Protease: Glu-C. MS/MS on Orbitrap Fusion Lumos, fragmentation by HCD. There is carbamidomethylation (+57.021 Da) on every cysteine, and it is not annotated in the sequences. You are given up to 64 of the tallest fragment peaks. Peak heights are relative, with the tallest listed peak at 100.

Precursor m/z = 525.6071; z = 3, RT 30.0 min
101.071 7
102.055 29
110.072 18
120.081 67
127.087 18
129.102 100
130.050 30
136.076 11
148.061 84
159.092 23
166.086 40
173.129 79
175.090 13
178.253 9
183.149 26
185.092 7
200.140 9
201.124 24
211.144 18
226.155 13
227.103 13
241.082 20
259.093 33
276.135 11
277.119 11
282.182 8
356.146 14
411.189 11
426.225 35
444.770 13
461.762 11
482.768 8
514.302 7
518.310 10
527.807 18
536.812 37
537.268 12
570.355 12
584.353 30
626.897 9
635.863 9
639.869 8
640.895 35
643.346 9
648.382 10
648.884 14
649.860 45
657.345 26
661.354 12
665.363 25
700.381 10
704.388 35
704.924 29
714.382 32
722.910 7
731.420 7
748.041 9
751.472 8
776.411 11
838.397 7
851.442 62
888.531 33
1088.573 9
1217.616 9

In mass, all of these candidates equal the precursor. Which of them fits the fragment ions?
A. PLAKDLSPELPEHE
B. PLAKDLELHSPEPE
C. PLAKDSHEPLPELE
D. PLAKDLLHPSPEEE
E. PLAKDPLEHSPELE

D, which is PLAKDLLHPSPEEE. Ion types: b and y; matched: 4 for A, 4 for B, 5 for C, 9 for D and 5 for E.

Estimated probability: 0.99
Peak labels:
- y1, 148.061
- b12 2+, 649.860
- b10 2+, 536.812
- y2-H2O, 259.093
- b8, 888.531
- b13 2+, 714.382
- y1-H2O, 130.050
- immonium E, 102.055
- a2, 183.149
- b2, 211.144
- b10-H2O 2+, 527.807
- immonium H, 110.072
- PEE internal, 356.146
- b8 2+, 444.770
- PSPE internal, 411.189
- b7, 751.472
- b3, 282.182